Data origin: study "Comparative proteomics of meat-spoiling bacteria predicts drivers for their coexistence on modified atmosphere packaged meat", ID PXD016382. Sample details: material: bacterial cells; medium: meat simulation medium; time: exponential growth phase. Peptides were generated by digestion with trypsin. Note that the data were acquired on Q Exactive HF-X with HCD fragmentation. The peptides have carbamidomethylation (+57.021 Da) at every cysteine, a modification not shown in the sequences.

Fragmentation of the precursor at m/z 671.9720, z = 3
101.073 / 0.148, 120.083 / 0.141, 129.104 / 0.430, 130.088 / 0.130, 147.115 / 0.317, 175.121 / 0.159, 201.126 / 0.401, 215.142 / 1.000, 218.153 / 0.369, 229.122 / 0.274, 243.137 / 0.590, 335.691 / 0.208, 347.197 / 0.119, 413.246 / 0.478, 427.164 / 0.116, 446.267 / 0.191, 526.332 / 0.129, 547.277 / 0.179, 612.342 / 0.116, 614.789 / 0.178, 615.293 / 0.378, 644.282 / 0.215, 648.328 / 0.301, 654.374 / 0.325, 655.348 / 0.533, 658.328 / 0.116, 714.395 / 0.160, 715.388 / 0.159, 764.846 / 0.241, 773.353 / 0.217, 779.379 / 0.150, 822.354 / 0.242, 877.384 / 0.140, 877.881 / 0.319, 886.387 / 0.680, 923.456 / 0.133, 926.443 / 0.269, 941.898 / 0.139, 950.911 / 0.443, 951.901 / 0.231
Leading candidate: IEQDTDRDN[Deamidated]FMTAEEAK - strong, 90%
PTMs: deamidation on N9
Theoretical neutral mass: 2012.8633 Da
Share of listed intensity explained: 61%
From protein: ATP-dependent Clp protease proteolytic subunit (clpP, A0A1D2LGV8)
Organism: Brochothrix thermosphacta
Measured neutral mass: 2012.894 Da
Matched peaks: 147.115 is y1; 218.153 is y2; 347.197 is y3; 547.277 is y5; 648.328 is y6; 779.379 is y7; 926.443 is y8; 764.846 is y13 2+; 822.354 is y14 2+; 886.387 is y15 2+; 950.911 is y16 2+; 243.137 is b2; 129.104 is y1-H2O; 130.088 is y1-NH3; 201.126 is y2-NH3; 877.384 is y15-H2O 2+; 877.881 is y15-NH3 2+; 941.898 is y16-H2O 2+; 215.142 is a2; 101.073 is imm. Q; 120.083 is imm. F